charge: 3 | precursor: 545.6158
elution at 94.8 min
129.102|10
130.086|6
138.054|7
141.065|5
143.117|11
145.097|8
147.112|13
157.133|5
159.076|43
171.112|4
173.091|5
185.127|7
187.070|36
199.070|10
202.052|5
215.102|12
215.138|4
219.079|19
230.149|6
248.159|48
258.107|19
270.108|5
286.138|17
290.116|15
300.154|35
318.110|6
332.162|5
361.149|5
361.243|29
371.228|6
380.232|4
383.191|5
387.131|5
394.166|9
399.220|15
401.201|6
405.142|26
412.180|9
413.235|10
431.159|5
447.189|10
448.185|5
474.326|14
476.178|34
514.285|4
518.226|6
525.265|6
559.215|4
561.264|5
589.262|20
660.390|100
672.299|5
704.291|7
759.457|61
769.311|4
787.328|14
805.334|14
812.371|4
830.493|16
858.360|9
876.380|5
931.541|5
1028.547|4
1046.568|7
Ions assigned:
y1 +K: 147.112
y2 +T: 248.159
y3 +I: 361.243
y4 +L: 474.326
y6 +DA: 660.390
y7 +V: 759.457
y7²⁺: 380.232
y8 +A: 830.493
y9 +T: 931.541
y10 +D: 1046.568
b2 +DA: 187.070
b3 +A: 258.107
b4 +M[Oxidation]: 405.142
b5 +A: 476.178
b6 +L: 589.262
b7 +D: 704.291
b8 +T: 805.334
b9 +A: 876.380
y1-H2O: 129.102
y1-NH3: 130.086
y2-H2O: 230.149
y7-H2O²⁺: 371.228
b4-H2O: 387.131
b5-CH4SO: 412.180
b6-CH4SO: 525.265
b8-H2O: 787.328
b9-CH4SO: 812.371
b9-H2O: 858.360
a2: 159.076
a5: 448.185
a6: 561.264
int. AV-CO: 143.117
int. TA-CO: 145.097
int. AL-CO: 157.133
int. AV: 171.112
int. TA: 173.091
int. AL: 185.127
int. VD: 215.102
int. IT: 215.138
int. AM[Oxidation]: 219.079
int. AVD: 286.138
int. AAM[Oxidation]: 290.116
int. ALD: 300.154
int. M[Oxidation]AL: 332.162
int. AAM[Oxidation]A: 361.149
int. VDAL: 399.220
int. ALDT: 401.201
int. DALI: 413.235
int. M[Oxidation]ALD: 447.189
Interpretation: DAAM[Oxidation]ALDTAVDALITK [99%]
Modifications: oxidation on M4; Chemical formula: C69H119N17O26S; Theoretical neutral mass: 1633.8233 Da; Cleavages seen: 13 of 15; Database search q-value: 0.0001; Neutral mass: 1633.826 Da

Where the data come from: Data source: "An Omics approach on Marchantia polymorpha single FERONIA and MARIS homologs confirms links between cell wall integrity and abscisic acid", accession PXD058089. The biological material was derived from Marchantia polymorpha. Conditions of this sample: run type: fraction series; material: thallus with rhizoids; pooled conditions: Tak-1, Tak-2, Mpfer-1, Mpmri-1; extract: strong cation exchange fractionation; fraction: SCX fraction 5. Proteolytic enzyme: trypsin. Which instrument and fragmentation? Q Exactive Plus and HCD.